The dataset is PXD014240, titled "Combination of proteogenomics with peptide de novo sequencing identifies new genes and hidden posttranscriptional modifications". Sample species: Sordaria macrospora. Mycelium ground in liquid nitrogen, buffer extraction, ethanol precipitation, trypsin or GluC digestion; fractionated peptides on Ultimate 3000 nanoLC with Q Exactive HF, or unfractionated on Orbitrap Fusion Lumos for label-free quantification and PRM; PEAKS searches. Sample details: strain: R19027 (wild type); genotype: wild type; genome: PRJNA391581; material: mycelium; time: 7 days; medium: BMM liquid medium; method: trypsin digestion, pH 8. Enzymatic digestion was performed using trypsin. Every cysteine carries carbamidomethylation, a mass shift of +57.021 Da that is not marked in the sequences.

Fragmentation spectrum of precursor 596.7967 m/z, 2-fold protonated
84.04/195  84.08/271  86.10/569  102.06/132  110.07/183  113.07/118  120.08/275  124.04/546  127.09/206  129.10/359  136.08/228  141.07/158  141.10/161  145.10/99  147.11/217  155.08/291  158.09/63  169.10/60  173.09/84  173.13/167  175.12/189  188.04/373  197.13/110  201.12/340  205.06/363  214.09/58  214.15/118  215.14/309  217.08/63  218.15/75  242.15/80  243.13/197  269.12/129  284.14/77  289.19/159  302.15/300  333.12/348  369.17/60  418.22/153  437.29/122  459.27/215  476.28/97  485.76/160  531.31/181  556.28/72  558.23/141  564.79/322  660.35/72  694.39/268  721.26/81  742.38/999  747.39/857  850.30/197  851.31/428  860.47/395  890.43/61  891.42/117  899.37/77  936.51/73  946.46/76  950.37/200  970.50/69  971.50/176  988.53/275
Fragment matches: 84.04 -> E-H2O immonium | 84.08 -> K-NH3 immonium | 86.10 -> L/I immonium | 102.06 -> E immonium | 129.10 -> y1-H2O | 141.07 -> b2-CH4SO | 147.11 -> y1 | 201.12 -> y2-NH3 | 205.06 -> b2 | 218.15 -> y2 | 269.12 -> b3-CH4SO | 289.19 -> y3 | 333.12 -> b3 | 485.76 -> y9-H2O^2 | 531.31 -> y5 | 564.79 -> prec-CH4SO^2 | 747.39 -> y7 | 860.47 -> y8 | 971.50 -> y9-NH3 | 988.53 -> y9
Leading candidate: GM(ox)QISELEAAK [firm]
Molecular formula: C49H85N13O19S
Intensity explained: 42%
Bond coverage: 7 of 10
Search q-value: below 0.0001
From protein: MEI5 protein (SMACR_08410, A0A8S8ZLR3)
Position in protein: 262-272
Measured neutral mass: 1191.579 Da